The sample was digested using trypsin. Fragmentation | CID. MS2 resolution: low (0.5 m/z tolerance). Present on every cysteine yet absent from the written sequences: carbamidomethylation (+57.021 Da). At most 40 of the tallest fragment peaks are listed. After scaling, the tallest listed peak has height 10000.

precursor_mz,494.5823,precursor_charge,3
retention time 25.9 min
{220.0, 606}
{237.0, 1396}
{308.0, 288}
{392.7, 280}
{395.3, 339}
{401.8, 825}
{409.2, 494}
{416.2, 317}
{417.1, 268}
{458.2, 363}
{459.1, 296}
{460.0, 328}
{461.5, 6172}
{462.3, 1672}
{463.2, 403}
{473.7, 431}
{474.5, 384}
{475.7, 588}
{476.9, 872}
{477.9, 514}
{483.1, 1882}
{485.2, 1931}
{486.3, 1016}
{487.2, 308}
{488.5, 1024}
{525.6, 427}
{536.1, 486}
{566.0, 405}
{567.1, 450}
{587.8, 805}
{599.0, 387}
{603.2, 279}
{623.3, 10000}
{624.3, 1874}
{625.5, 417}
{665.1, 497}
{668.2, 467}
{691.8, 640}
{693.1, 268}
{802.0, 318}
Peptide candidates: {"VHACVLHEGQFGK": 0.99}
PTMs: only the fixed ones
Residues whose order the peaks leave open: C4-V5, G9-G12
Fragment ions:
| m/z | ion |
|---|---|
| 237.0 | b2 |
| 308.0 | b3 |
| 401.8 | y7²⁺ |
| 409.2 | b7²⁺ |
| 458.2 | y8²⁺ |
| 461.5 | y12³⁺ |
| 473.7 | b8²⁺ |
| 488.5 | precursor-H2O³⁺ |
| 536.1 | y5 |
| 567.1 | b5 |
| 587.8 | y10²⁺ |
| 623.3 | y11²⁺ |
| 665.1 | y6 |
| 668.2 | b12²⁺ |
| 691.8 | y12²⁺ |